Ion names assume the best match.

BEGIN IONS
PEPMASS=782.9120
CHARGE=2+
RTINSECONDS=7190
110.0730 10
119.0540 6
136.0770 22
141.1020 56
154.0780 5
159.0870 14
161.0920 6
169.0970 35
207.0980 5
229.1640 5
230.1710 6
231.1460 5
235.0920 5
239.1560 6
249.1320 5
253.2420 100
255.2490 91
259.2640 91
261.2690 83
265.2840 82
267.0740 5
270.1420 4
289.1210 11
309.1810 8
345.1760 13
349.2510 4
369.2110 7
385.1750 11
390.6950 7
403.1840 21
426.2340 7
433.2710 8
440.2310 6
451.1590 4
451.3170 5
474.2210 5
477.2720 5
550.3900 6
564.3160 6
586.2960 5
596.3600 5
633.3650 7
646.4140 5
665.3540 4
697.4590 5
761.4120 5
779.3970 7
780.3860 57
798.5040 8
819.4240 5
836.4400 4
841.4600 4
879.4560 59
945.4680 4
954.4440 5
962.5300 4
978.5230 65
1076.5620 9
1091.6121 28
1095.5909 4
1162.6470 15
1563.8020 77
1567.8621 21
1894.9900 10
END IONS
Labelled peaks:
235.0920,y2 +TD
403.1840,y4 +PA
474.2210,y5 +A
433.2710,b1 +(tmtpro)-Q
564.3160,b2 +M
665.3540,b3 +T
780.3860,b4 +D
879.4560,b5 +V
978.5230,b6 +V
1091.6121,b7 +L
1162.6470,b8 +A
385.1750,y4-H2O
Best match: (tmtpro)-QMTDVVLAPATD (99%)
PTMs: a TMTpro tag on the N-terminus; Share of listed intensity explained: 24%; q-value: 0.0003; Peptide ends: one end was not made by the enzyme

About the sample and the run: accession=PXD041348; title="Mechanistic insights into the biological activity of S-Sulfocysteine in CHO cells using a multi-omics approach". Organism: Cricetulus griseus. Conditions of this sample: run type: fraction series; strain: CHO-K1 GS; material: cells; extract: tryptic peptides, high pH reversed-phase fraction; fraction: fraction 2. The digestion used trypsin. MS/MS acquired on timsTOF Pro.